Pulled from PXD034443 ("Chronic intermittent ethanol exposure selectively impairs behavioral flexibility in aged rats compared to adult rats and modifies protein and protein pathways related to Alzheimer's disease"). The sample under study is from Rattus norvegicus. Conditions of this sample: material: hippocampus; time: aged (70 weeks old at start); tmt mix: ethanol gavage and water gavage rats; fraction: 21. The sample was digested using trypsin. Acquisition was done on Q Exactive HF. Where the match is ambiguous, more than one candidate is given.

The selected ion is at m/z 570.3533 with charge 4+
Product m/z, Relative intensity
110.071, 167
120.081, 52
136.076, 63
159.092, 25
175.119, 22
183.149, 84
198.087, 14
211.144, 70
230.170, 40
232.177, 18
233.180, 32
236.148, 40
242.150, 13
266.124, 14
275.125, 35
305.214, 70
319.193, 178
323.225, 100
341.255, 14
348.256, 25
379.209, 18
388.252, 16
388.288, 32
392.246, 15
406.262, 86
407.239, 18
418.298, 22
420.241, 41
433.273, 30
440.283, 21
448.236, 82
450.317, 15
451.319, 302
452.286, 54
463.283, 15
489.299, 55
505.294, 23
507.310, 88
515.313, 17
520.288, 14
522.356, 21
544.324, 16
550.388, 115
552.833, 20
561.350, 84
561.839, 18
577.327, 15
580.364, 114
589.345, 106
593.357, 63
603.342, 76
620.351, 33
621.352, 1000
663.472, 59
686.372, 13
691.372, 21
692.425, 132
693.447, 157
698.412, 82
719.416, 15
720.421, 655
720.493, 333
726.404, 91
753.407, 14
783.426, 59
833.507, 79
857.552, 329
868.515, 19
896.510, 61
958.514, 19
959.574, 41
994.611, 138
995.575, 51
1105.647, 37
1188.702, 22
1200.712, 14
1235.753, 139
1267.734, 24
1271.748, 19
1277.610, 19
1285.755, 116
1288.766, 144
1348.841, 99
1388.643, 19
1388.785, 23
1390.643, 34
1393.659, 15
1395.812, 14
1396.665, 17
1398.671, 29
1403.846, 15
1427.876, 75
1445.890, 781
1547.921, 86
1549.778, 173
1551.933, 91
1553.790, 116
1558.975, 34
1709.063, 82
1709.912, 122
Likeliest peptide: (tmtpro)-TTNVLPLLQHHGLVK(tmtpro)
Match probability: 0.99
Modified residues: a TMTpro tag on the N-terminus and a TMTpro tag on K15; Backbone bonds with an ion: 14 of 14; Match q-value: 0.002; Protein match: Glycogenin-1 (Gyg1, O08730); Measured neutral mass: 2277.384 Da; Order taken from the database: none
Peak identities: 621.35 [b3]; 1445.89 [y10]; 720.42 [b4]; 720.49 [y4]; 857.55 [y5]; 451.32 [y1]; 110.07 [H immonium]; 1235.75 [y8]; 994.61 [y6]; 692.43 [a4]; 550.39 [y2]; 589.35 [internal PLLQH]; 1348.84 [y9]; 726.40 [internal PLLQHH]; 507.31 [b2]; 406.26 [b1]; 183.15 [internal LP-28]; 833.51 [b5]; 603.34 [b3-18]; 211.14 [internal LP]; 305.21 [tag ion]; 593.36 [a3]; 663.47 [y3]; 489.30 [b2-18]; 452.29 [internal PLLQ]; 1105.65 [y7-17]; 275.13 [internal HH]; 1558.98 [y11]; 407.24 [internal HGLV]; 561.84 [y7^2]; 379.21 [internal LQH]; 266.12 [internal QH]; 242.15 [internal LQ]